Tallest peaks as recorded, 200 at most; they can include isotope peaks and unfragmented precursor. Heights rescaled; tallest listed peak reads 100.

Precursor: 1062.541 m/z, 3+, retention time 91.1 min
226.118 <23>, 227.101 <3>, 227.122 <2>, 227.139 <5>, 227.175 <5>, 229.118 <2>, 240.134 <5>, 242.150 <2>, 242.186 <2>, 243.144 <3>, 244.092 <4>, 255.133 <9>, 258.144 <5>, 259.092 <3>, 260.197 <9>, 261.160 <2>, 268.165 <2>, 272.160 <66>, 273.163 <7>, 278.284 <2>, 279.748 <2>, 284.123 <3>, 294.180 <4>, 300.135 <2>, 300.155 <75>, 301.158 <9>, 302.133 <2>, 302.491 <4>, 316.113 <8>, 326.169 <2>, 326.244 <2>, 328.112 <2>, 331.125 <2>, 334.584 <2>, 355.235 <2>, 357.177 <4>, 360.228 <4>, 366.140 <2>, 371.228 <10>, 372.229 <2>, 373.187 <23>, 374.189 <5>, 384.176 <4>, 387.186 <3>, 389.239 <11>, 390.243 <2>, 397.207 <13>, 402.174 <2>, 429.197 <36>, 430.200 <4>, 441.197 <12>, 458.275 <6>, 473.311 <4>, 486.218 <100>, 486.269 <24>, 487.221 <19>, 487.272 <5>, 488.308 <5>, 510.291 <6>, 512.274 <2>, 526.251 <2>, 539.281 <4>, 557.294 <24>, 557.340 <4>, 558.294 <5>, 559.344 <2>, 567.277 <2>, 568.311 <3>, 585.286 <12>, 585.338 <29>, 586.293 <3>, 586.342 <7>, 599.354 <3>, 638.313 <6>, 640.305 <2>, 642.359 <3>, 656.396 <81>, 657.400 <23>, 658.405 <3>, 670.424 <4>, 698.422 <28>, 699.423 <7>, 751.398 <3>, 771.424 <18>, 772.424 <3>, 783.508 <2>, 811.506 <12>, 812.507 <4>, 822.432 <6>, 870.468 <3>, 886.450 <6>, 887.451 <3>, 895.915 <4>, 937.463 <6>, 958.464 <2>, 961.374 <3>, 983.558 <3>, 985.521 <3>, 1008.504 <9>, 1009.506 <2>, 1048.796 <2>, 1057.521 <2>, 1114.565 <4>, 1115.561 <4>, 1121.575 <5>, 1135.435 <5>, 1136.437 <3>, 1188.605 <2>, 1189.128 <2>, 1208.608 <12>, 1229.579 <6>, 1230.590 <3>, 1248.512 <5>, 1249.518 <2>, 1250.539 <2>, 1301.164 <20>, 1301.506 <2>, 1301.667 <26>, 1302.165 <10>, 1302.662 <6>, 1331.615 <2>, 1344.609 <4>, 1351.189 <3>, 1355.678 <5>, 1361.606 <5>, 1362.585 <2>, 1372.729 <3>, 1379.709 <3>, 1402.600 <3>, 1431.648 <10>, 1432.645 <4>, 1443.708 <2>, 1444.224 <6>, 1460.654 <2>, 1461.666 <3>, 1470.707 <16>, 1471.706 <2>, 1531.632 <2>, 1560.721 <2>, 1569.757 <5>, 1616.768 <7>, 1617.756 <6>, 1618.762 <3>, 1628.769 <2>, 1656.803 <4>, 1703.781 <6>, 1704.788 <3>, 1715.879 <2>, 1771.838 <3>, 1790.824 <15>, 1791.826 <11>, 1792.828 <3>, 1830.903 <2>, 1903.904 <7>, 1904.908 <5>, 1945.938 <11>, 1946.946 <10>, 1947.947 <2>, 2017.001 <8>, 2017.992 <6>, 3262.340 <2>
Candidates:
1. (cam)-IEEGVPQFLVLISSGKSDDEVDDPAVELK (prob. 75%)
Neutral mass: 3184.601 Da
Explained peaks:
  226.118 internal PQ
  227.122 internal PQ isotope
  227.175 internal LI
  229.118 internal EV
  242.186 y2-H2O+
  259.092 internal EE
  260.197 y2+
  261.160 internal FL
  268.165 internal PAV
  272.160 a2+
  273.163 a2+ isotope
  284.123 internal DPA
  300.155 b2+
  301.158 b2+ isotope
  316.113 internal EEG
  326.244 internal LVL
  328.112 internal DDP
  360.228 internal FLV
  371.228 y3-H2O+
  372.229 y3-H2O+ isotope
  373.187 internal PQF
  374.189 internal PQF isotope
  389.239 y3+
  390.243 y3+ isotope
  397.207 internal PAVE
  429.197 b3+
  430.200 b3+ isotope
  473.311 internal FLVL
  486.218 b4+
  486.269 internal PQFL
  487.221 b4+ isotope
  487.272 internal PQFL isotope
  488.308 y4+
  510.291 internal PAVEL
  557.294 a5+
  558.294 a5+ isotope
  559.344 y5+
  567.277 b5-H2O+
  585.286 b5+
  585.338 internal PQFLV
  586.293 b5+ isotope
  586.342 internal PQFLV isotope
  656.396 y6+
  657.400 y6+ isotope
  658.405 y6+ 2nd isotope
  698.422 internal PQFLVL
  699.423 internal PQFLVL isotope
  771.424 y7+
  772.424 y7+ isotope
  886.450 y8+
  887.451 y8+ isotope
  895.915 y17++
  985.521 y9+
  1114.565 y10+
  1115.561 y10+ isotope
  1188.605 y22++
  1229.579 y11+
  1230.590 y11+ isotope
  1301.164 y24++
  1301.667 y24++ isotope
  1302.165 y24++ 2nd isotope
  1302.662 y24++ 3rd isotope
  1344.609 y12+
  1431.648 y13+
  1432.645 y13+ isotope
  1616.768 y15+
  1703.781 y16+
  1704.788 y16+ isotope
  1790.824 y17+
  1791.826 y17+ isotope
  1792.828 y17+ 2nd isotope
  1903.904 y18+
  1904.908 y18+ isotope
  2017.001 y19+
  2017.992 y19+ isotope

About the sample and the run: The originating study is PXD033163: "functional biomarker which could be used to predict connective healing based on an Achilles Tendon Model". In terms of species, the sample is from Homo sapiens. Sample conditions: material: Achilles tendon biopsy; clinical group: acute Achilles tendon rupture; method: C18 nanoLC, Q Exactive HF, data-dependent HCD. Proteolytic enzyme: trypsin. Acquired with HCD fragmentation.